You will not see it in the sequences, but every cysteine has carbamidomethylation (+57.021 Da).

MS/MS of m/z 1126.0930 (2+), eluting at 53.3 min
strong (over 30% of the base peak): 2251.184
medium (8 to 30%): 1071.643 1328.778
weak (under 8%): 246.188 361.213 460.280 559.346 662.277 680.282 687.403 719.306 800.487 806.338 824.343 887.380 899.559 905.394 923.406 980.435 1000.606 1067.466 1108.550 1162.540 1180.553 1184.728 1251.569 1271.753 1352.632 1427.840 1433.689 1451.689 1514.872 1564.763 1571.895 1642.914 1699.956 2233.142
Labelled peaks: {"361.213": "y3", "460.280": "y4", "559.346": "y5", "687.403": "y7", "800.487": "y8", "899.559": "y9", "1000.606": "y10", "1071.643": "y11", "1184.728": "y12", "1271.753": "y13", "1328.778": "y14", "1427.840": "y15", "1514.872": "y16", "1571.895": "y17", "1642.914": "y18", "1699.956": "y19", "680.282": "b7", "824.343": "b9", "923.406": "b10", "980.435": "b11", "1067.466": "b12", "1180.553": "b13", "1251.569": "b14", "1352.632": "b15", "1451.689": "b16", "1564.763": "b17", "662.277": "b7-H2O", "719.306": "b8-H2O", "806.338": "b9-H2O", "905.394": "b10-H2O", "1162.540": "b13-H2O", "1433.689": "b16-H2O", "2251.184": "parent"}
Interpretation: STDFTGAGSVGSIATVIGAVVDVK
Confidence: 99%
Modified residues: none
Monoisotopic mass: 2250.1743 Da
Error: -1.3 ppm
Share of listed intensity explained: 96%
Measured neutral mass: 2250.171 Da

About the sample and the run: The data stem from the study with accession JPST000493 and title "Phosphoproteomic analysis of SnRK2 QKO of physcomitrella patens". Recorded for this sample: organism: Physcomitrella patens. The protease used was trypsin. Data acquired on TripleTOF 5600.